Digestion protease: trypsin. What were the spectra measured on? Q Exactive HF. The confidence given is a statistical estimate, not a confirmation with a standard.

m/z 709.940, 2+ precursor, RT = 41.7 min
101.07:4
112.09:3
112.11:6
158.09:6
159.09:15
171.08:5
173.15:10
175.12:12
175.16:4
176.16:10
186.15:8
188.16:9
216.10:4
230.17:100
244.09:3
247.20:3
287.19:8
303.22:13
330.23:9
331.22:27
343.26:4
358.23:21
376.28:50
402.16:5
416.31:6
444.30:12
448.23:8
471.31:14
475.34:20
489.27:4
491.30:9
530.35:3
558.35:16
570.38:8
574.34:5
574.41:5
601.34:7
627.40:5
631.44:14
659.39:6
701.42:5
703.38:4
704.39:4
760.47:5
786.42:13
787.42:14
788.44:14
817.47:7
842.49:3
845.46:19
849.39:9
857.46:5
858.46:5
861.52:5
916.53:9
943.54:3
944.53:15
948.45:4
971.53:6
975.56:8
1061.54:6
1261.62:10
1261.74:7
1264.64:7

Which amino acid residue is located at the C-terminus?
K (lysine).

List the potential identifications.
[TMT6plex]-TLNTEGVVK[TMT6plex] 99%

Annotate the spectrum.
* 230.17 = whole tag
* 303.22 = a1
* 331.22 = b1
* 376.28 = y1
* 402.16 = internal-NTEG
* 416.31 = a2
* 444.30 = b2
* 475.34 = y2
* 530.35 = a3
* 558.35 = b3
* 574.41 = y3
* 659.39 = b4
* 701.42 = parent-NH3 2+
* 760.47 = y5
* 788.44 = b5
* 817.47 = a6
* 845.46 = b6
* 861.52 = y6
* 916.53 = a7
* 944.53 = b7
* 975.56 = y7
Probable co-eluting peptide: [TMT6plex]-QLVGTNEWSR, charge 2, m/z 709.88; its peaks: y1 175.12, y3 448.23, b2 471.31, b3 570.38, b4 627.40, b6 842.49, y7 849.39, y8 948.45, b7 971.53, y9 1061.54